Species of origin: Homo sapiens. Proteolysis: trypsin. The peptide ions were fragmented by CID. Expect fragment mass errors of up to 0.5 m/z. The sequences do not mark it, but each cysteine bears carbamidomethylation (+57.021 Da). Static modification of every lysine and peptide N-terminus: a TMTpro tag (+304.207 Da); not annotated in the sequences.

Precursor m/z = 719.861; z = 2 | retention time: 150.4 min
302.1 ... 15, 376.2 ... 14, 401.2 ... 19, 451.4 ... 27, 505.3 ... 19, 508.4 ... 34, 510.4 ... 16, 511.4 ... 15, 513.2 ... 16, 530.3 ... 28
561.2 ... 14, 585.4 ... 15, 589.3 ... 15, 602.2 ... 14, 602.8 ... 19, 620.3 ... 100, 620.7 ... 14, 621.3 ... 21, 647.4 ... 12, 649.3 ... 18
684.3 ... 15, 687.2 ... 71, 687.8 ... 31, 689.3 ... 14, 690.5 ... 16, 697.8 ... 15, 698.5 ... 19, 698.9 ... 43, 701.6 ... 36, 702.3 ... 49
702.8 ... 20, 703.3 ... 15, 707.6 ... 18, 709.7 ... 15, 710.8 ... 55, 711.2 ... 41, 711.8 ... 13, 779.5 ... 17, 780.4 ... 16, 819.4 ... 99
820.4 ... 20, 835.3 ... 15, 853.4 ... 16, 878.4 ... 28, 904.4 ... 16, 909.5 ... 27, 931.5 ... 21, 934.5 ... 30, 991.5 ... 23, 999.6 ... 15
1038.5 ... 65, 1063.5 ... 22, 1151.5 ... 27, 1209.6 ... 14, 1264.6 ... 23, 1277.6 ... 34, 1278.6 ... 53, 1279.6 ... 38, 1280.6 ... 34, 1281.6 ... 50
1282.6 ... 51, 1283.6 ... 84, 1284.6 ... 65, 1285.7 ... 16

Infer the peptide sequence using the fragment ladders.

Precursor m/z 719.861 at 2+ works out to 1437.707 Da neutral mass.

Here is the y series, read from the C-terminus and starting from water plus a proton (19.018):
y? 401.2: +382.2 = a stretch that the mass alone does not identify
y? 530.3: +129.1 = E
y? 819.4: +289.1 = tentatively C(+57.02) + E, order unknown
y? 934.5: +115.1 = D
y? 1063.5: +129.0 = E
Mass difference, last y ion to MH+: 375.2 = A with the terminal +304.21

Reading from the N-terminal end, the b series starts at a proton (1.007):
b1 376.2: +375.2 = A with the terminal +304.21
b2 505.3: +129.1 = E
b3 620.3: +115.0 = D
b5 909.5: +289.2 = tentatively C(+57.02) + E, order unknown
b6 1038.5: +129.0 = E
b7 1151.5: +113.0 = L/I
b8 1264.6: +113.1 = L/I
Whole peptide (MH+, less water) minus the last b ion: 156.1 = R

From these steps alone: AED<gap 289.2>ELLR. Mass does not tell L from I, so L stands for either.

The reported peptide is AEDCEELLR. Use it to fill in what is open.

289.2: C(+57.02)E, 289.073 by calculation
The peptide's calculated mass is 1437.709 Da.

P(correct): 99%
Fragment assignments: {"376.2": "b1", "401.2": "y3", "505.3": "b2", "530.3": "y4", "602.2": "b3-18", "620.3": "b3", "710.8": "p-18(2+)", "819.4": "y6", "820.4": "y6 13C", "909.5": "b5", "934.5": "y7", "1038.5": "b6", "1063.5": "y8", "1151.5": "b7", "1264.6": "b8"}